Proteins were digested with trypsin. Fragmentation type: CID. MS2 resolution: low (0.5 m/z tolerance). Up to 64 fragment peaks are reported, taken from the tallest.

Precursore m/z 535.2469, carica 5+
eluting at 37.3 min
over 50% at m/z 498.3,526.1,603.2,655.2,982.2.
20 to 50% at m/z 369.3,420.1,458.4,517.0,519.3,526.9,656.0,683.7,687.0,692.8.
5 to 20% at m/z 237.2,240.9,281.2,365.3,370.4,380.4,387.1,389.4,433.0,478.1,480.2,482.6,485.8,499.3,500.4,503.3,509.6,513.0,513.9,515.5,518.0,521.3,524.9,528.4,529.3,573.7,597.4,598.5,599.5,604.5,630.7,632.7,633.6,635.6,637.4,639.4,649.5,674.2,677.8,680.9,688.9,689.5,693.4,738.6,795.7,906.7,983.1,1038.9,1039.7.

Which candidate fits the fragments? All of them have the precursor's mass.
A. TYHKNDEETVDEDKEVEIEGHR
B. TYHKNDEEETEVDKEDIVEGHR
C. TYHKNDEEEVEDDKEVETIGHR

TYHKNDEEETEVDKEDIVEGHR, labeled B.

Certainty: near certain, 99%
Peaks accounted for: y4 = 498.3 | b16+++ = 655.2 | b16++ = 982.2 | b17+++ = 692.8 | y3 = 369.3 | b8++ or y13+++ = 509.6 | y4 M+1 = 499.3 | y6-NH3 = 693.4 | b17++ = 1038.9 | a2 = 237.2 | y4-H2O = 480.2 | b6++ = 380.4 | b11++ = 688.9 | b13++ = 795.7 | b12++ = 738.6 | y3 M+1 = 370.4 | y5 = 597.4 | y11+++ = 433.0